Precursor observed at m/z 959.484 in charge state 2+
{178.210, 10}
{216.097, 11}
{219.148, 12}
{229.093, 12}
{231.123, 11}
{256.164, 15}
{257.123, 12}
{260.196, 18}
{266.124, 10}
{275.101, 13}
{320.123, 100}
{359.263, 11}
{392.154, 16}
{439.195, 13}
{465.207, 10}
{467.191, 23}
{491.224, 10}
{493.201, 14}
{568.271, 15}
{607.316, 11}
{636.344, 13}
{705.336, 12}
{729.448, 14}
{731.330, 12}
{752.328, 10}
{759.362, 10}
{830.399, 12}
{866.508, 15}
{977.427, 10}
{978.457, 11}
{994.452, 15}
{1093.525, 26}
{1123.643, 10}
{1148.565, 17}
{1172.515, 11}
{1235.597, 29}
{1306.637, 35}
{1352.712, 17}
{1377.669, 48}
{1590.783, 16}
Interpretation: DGFFVNDEKHQLEVIK
Posterior probability: 0.99
Elemental formula: C87H132N22O27
Share of listed intensity explained: 32%
Cleavages seen: 8 of 15
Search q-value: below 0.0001
Organism: Flavobacterium johnsoniae
Neutral mass: 1916.953 Da
Matched peaks:
ion	m/z
y2	260.196
b3	320.123
y3	359.263
a4	439.195
b4	467.191
y6	729.448
y7	866.508
y9	1123.643
y11	1352.712
Probable second peptide in the scan: AANAGGVAASGLEMTQNSIR, 2+, precursor 959.47. Ions: b3 257.123, y8 978.457, y10 1148.565, y11 1235.597, y12 1306.637, y13 1377.669, y16 1590.783

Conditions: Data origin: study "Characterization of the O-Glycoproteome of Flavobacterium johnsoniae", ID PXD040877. organism=Flavobacterium johnsoniae UW101. Recorded for this sample: strain: UW101; material: soluble fraction; extract: SDS-PAGE gel bands, trypsin digest. Digestion: trypsin. The instrument used was Orbitrap Fusion Lumos.